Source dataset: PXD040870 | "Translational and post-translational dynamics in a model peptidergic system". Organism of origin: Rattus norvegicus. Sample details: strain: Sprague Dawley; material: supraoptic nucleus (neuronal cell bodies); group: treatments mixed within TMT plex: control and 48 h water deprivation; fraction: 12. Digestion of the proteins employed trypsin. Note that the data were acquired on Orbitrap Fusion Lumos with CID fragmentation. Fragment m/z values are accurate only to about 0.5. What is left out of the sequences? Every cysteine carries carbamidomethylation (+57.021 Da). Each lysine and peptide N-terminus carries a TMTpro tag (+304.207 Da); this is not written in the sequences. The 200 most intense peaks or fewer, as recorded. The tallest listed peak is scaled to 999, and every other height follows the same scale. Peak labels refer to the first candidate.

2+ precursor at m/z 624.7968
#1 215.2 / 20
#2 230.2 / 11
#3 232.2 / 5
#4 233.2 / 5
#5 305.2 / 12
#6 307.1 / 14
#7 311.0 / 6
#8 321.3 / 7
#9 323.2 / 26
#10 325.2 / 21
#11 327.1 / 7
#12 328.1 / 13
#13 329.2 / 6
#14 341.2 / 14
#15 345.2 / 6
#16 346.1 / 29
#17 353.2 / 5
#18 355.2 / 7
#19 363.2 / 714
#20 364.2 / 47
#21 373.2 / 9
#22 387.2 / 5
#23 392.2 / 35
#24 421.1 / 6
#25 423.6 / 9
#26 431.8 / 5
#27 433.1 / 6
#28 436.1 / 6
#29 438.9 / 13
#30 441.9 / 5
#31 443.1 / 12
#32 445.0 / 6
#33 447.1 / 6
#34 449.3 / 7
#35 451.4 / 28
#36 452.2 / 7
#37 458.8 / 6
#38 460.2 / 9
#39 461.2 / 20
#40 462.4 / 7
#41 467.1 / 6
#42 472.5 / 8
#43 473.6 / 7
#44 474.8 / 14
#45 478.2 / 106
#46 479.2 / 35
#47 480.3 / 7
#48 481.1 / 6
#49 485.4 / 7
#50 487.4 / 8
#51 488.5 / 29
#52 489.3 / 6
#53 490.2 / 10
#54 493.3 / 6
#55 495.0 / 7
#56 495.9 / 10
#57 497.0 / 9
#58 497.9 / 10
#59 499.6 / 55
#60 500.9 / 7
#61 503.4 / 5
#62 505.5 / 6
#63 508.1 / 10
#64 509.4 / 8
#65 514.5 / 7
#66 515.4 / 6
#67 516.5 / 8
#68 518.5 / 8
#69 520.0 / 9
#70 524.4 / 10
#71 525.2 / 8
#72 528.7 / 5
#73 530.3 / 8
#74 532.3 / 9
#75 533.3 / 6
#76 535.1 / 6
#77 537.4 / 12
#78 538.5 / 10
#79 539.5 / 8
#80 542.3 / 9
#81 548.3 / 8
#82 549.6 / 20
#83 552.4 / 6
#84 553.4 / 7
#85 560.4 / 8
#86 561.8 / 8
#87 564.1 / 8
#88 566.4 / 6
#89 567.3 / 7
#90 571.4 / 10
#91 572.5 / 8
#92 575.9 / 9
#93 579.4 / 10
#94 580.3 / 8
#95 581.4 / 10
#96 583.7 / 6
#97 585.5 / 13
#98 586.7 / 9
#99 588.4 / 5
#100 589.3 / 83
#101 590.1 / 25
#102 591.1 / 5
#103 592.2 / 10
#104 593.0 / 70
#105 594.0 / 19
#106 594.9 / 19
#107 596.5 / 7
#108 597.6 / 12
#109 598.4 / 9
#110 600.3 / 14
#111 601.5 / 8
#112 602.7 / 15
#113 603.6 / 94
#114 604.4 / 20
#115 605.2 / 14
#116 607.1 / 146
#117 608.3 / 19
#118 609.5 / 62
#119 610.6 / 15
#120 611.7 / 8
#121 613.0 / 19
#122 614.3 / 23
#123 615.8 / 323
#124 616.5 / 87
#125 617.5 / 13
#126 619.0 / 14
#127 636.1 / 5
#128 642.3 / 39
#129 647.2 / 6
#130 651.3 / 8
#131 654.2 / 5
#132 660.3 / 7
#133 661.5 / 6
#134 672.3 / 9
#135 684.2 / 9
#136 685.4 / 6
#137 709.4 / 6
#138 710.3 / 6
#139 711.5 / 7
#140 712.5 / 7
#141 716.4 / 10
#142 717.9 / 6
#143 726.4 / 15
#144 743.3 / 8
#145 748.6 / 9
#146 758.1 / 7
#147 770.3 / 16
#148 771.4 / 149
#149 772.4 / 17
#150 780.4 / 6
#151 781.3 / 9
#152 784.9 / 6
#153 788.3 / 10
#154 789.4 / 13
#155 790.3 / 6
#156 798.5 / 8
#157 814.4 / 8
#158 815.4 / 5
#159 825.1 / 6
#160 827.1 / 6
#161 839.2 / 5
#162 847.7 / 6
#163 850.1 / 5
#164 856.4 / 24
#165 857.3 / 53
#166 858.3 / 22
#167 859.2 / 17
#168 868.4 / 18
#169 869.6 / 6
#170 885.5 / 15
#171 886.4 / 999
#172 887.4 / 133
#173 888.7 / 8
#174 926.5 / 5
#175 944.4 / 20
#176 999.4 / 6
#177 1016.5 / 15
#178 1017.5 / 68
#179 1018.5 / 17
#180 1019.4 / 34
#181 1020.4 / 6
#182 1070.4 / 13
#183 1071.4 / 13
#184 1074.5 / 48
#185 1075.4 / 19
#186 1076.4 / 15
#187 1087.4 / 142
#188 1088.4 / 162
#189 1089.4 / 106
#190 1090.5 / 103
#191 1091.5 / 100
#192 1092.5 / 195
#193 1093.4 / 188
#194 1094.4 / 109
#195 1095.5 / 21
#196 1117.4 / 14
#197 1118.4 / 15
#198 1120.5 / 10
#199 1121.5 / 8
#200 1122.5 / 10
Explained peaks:
y3 +MGR 363.2
y4 +D 478.2
y5 +E 607.1
y7 +SY 857.3
b1 +S 392.2
b3 +SY 642.3
b4 +E 771.4
b5 +D 886.4
b6 +M 1017.5
b7 +G 1074.5
y3-NH3 346.1
y5-H2O 589.3
a2 451.4
a3 614.3
prec-H2O(2+) 615.8
b4 M+1 772.4
y7 M+1 858.3
b5 M+1 887.4
b6 M+1 1018.5
b7 M+1 1075.4
Possible identities:
* SSYEDMGR, 0.99
PTMs: only the fixed ones
Theoretical neutral mass: 1247.5777 Da
Precursor error: +1.1 ppm
Explained intensity: 49%
Bonds covered: 6 of 7
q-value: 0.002
Protein: Aconitate hydratase, mitochondrial (Aco2, Q9ER34)
Protein positions: 388-395
Protein's organism: Rattus norvegicus
Measured neutral mass: 1247.579 Da